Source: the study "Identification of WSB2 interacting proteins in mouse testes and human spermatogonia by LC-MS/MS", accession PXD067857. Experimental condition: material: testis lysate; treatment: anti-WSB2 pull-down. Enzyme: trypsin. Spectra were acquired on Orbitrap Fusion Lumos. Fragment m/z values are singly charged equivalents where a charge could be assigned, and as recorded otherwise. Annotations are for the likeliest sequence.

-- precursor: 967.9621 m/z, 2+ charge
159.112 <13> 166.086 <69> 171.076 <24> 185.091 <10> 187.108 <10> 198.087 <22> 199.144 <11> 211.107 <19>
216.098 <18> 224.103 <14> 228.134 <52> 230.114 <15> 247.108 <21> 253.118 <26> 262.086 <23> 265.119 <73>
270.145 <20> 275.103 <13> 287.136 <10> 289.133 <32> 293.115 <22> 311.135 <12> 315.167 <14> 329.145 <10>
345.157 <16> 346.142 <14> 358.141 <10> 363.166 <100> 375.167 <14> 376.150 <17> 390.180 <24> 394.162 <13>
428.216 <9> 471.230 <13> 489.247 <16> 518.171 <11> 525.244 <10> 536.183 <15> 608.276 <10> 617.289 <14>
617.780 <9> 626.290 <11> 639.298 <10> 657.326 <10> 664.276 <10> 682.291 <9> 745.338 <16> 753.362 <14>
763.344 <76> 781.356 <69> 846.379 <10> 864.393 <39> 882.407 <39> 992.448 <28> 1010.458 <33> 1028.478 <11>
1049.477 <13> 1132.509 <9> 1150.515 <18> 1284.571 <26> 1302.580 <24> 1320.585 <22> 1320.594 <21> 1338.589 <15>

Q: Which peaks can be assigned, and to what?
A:
166.086,y1+ +F
253.118,y2+ +S
293.115,b2+ +EY
394.162,b3+ +T
682.291,b5+ +C[Carbamidomethyl]K
781.356,b6+ +V
882.407,b7+ +T
1010.458,b8+ +Q
363.166,y3-H2O+
275.103,b2-H2O+
376.150,b3-H2O+
536.183,b4-H2O+
664.276,b5-H2O+
763.344,b6-H2O+
864.393,b7-H2O+
992.448,b8-H2O+
1049.477,b9-H2O+
525.244,b9-H2O++
1150.515,b10-H2O+
626.290,b11-H2O++
1338.589,b12-H2O+
265.119,a2+
753.362,a6+
159.112,internal-SV-CO
187.108,internal-SV
198.087,internal-QS-H2O
199.144,internal-VV
216.098,internal-QS
228.134,internal-VQ
230.114,internal-TQ
262.086,internal-TC[Carbamidomethyl]
287.136,internal-TQG
289.133,internal-C[Carbamidomethyl]K
315.167,internal-VQS
390.180,internal-TC[Carbamidomethyl]K
489.247,internal-TC[Carbamidomethyl]KV

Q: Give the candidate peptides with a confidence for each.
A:
#1 EYTC[Carbamidomethyl]KVTQGTTSVVQSF [99%]